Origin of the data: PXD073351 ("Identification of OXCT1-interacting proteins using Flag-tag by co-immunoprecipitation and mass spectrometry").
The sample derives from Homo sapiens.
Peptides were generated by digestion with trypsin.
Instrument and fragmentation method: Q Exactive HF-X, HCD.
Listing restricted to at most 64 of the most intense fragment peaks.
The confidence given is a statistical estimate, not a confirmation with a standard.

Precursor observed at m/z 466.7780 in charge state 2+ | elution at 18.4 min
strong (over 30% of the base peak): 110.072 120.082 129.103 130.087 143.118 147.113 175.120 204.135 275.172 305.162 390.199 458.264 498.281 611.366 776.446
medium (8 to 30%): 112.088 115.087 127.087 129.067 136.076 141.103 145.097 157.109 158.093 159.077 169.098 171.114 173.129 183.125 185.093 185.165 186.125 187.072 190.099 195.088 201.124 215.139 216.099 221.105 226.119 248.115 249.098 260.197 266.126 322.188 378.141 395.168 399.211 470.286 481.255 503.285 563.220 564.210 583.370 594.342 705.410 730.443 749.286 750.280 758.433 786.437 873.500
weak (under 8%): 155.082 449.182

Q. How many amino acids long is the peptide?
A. Peptide length = 8 residues.

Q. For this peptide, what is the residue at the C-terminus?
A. Arginine [R].

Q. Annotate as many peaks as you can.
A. y1 +R 175.120; y2 +F 322.188; y6 705.410; y7 +A 776.446; b4 399.211; b5 +V 498.281; b6 +I 611.366; b7 +F 758.433; y1-H2O 157.109; y1-NH3 158.093; y2-NH3 305.162; b5-NH3 481.255; b6-NH3 594.342; a5 470.286; a6 583.370; a7 730.443; precursor-NH3++ 458.264; imm. R-NH3 112.088; imm. F 120.082

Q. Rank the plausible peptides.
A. RAGNVIFR (almost certain)

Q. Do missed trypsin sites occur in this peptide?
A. The enzyme failed to cut after R1, giving a count of 1.

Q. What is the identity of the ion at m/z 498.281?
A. The peak at m/z 498.281 comes from b5, that is, the first 5 residues (RAGNV), charge 1+.